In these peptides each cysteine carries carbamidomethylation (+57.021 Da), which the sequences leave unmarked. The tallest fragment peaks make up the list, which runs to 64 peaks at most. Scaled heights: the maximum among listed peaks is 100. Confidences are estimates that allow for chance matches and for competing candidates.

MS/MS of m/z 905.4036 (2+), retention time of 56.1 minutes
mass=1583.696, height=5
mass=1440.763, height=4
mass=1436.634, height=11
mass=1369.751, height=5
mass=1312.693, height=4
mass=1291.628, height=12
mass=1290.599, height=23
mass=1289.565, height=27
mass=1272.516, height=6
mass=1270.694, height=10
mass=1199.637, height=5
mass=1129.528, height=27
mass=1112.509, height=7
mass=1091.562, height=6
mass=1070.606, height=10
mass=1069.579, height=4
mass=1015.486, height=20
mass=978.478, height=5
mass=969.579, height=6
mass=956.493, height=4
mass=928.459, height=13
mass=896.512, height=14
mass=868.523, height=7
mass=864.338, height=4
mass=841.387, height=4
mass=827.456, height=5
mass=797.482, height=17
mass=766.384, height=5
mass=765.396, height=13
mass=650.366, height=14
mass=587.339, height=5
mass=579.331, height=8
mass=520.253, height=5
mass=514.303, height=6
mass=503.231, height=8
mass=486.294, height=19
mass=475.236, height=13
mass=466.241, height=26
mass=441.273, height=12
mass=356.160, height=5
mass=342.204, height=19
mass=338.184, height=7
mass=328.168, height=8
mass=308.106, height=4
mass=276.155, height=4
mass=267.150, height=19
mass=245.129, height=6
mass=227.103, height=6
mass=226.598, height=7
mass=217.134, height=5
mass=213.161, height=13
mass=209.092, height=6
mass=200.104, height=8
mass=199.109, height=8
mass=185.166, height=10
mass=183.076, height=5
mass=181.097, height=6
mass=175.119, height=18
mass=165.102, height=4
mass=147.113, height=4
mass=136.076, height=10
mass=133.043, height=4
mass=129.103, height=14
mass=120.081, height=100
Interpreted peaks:
m/z 175.119: y1 +R
m/z 338.184: y2 +Y
m/z 466.241: y4 +GA
m/z 579.331: y5 +I
m/z 650.366: y6 +A
m/z 765.396: y7 +D
m/z 928.459: y8 +Y
m/z 1015.486: y9 +S
m/z 1129.528: y10 +N
m/z 1289.565: y11 +C
m/z 1436.634: y12 +F
m/z 1583.696: y13 +F
m/z 227.103: b2 +EP
m/z 1112.509: y10-NH3
m/z 1272.516: y11-NH3
m/z 209.092: b2-H2O
m/z 356.160: b3-H2O
m/z 503.231: b4-H2O
m/z 864.338: b7-H2O
m/z 199.109: a2
m/z 217.134: internal PF-CO
m/z 245.129: internal PF
m/z 308.106: internal FC
m/z 120.081: F immonium
m/z 133.043: C(cam) immonium
m/z 136.076: Y immonium
Proposed sequence: EPFFCNSYDAIGAYR
Assignment confidence: 99%
Mods: only the fixed ones | Chemical formula: C82H112N20O25S | Precursor error: +5.4 ppm | Bonds covered: 12 of 14 | Neutral mass: 1808.793 Da | Order not fixed by the main ion series: E1-P2, G12-A13

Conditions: Sample from Arabidopsis thaliana. Sample conditions: strain: Col-0; genotype: wild type; treatment: 15N metabolic labelling. Protein cleavage by trypsin. Spectra from Orbitrap Exploris 240, fragmentation method HCD.